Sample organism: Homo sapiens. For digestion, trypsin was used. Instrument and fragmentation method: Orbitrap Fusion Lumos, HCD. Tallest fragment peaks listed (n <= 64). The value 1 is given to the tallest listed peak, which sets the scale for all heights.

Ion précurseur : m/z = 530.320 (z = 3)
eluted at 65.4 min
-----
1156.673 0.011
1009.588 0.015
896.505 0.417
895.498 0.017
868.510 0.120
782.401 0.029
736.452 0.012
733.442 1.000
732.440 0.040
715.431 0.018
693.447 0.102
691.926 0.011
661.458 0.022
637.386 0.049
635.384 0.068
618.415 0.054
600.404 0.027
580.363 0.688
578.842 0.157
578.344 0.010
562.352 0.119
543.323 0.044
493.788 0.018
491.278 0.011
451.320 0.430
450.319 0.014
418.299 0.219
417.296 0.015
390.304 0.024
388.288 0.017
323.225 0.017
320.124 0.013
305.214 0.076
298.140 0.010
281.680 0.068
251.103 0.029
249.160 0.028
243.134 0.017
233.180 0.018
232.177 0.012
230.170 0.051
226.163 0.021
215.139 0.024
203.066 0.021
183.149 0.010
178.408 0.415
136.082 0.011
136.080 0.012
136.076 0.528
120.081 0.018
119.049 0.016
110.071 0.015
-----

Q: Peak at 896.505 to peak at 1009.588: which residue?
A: The step is 113.083; leucine or isoleucine (L/I) has residue mass 113.084 and matches it.

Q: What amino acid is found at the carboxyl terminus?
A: That is lysine (K).

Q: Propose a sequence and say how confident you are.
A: [TMTpro]-LLSDYIEK[TMTpro]
Reliability: 0.99
Close rivals: none in contention

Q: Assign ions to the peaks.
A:
733.442 b4
580.363 y2
136.076 imm Y
451.320 y1
896.505 b5
418.299 b1
868.510 a5
562.352 y2-H2O
693.447 y3
305.214 whole tag
281.680 y2-H2O++
618.415 b3
600.404 b3-H2O
390.304 a1
215.139 int IE-CO
226.163 y1++
203.066 int SD
715.431 b4-H2O
243.134 int IE
1009.588 b6

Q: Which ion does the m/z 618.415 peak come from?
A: That peak, m/z 618.415, is b3: the first 3 residues (LLS), charge 1+.

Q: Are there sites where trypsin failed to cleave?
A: None present.